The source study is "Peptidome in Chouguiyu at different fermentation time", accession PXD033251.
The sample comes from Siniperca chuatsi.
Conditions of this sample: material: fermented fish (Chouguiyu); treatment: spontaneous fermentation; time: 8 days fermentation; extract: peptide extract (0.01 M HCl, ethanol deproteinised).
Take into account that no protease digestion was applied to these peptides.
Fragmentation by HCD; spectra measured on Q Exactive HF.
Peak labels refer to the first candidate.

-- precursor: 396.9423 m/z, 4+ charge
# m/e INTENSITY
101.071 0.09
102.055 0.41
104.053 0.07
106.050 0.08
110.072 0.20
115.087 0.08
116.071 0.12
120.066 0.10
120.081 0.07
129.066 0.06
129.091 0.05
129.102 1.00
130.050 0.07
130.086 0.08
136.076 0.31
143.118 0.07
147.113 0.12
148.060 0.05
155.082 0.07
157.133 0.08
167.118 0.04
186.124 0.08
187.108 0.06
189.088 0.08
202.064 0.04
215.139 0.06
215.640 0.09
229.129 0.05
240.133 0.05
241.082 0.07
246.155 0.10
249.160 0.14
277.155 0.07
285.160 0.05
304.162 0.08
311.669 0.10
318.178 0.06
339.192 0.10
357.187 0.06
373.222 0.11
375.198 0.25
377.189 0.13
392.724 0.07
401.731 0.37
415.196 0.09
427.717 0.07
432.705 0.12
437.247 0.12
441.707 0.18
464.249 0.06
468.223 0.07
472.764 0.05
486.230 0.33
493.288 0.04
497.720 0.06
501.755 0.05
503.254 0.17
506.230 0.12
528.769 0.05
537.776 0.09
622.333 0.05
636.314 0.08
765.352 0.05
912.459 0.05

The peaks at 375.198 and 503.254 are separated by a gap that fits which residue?
With a residue mass of 128.059, glutamine (Q) matches the gap of 128.056.

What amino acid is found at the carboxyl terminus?
Alanine, i.e. A.

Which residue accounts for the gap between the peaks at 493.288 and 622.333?
Between the peaks lies a gap of 129.045, matching glutamate (E), for which the residue mass is 129.043.

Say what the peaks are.
y(2) +RA 246.155
y(3) +E 375.198
y(4) +Q 503.254
b(4) 493.288
b(5) +E 622.333
b(5) 2+ 311.669
b(6) 2+ +M 377.189
b(7) 2+ +E 441.707
b(8) 2+ +E 506.230
y(2)-NH3 229.129
y(3)-H2O 357.187
b(7)-H2O 2+ 432.705
b(8)-NH3 2+ 497.720
Imm-Q 101.071
Imm-E 102.055
Imm-M 104.053
Imm-H 110.072

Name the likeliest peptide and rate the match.
KVQHEMEEAQERA (prob. 99%)

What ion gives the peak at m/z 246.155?
m/z 246.155 is identified as y(2), representing the last 2 residues (RA), charge 1+.

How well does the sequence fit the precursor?
Calculation gives m/z 396.9413, hence an error of +2.4 ppm.

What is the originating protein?
Fast skeletal muscle myosin heavy chain isoform 2 (G0YU49), residues 1901 to 1913; it is shared, with other genes numbering 3.